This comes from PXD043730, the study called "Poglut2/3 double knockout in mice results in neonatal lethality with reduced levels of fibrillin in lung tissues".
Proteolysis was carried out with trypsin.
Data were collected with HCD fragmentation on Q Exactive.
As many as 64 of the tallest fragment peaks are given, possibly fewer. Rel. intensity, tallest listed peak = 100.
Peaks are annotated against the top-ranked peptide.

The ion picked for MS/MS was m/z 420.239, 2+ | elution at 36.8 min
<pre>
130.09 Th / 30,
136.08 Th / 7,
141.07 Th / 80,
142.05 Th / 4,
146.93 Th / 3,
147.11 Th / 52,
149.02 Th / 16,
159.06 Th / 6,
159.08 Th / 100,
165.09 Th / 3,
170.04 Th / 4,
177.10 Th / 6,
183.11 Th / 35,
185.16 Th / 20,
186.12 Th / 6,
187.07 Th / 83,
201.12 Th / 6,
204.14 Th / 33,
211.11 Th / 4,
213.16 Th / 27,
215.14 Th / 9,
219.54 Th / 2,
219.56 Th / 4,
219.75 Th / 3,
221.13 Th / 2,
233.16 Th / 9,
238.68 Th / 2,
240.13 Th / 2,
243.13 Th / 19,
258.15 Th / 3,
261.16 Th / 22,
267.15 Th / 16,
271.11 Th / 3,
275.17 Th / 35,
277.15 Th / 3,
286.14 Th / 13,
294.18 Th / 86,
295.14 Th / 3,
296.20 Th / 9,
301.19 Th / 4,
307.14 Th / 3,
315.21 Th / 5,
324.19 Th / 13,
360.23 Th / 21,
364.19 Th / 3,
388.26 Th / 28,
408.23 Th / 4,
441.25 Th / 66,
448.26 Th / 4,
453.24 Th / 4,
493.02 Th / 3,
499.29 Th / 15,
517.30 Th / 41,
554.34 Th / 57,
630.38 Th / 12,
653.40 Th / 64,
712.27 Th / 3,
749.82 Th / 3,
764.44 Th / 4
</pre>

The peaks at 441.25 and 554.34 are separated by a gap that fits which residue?
The spacing comes out at 113.09. That corresponds to leucine or isoleucine (L/I), residue mass 113.08.

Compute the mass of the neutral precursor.
Applying (m/z − 1.00728) × 2 yields 838.463 Da.

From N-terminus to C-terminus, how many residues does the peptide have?
The peptide is 7 residues long.

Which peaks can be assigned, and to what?
  147.11 y1
  294.18 y2
  441.25 y3
  554.34 y4
  653.40 y5
  187.07 b2
  286.14 b3
  130.09 y1-NH3
  277.15 y2-NH3
  764.44 y6-H2O
  159.08 a2
  258.15 a3
  185.16 int(VL-CO)
  213.16 int(VL)
  233.16 int(LF-CO)
  261.16 int(LF)
  267.15 int(FF-CO)
  295.14 int(FF)
  360.23 int(VLF)
  408.23 int(LFF)

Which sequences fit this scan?
GEVLFFK
Probability: 99%

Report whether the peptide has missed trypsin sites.
None were missed.

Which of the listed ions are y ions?
y1, y2, y3, y4 and y5.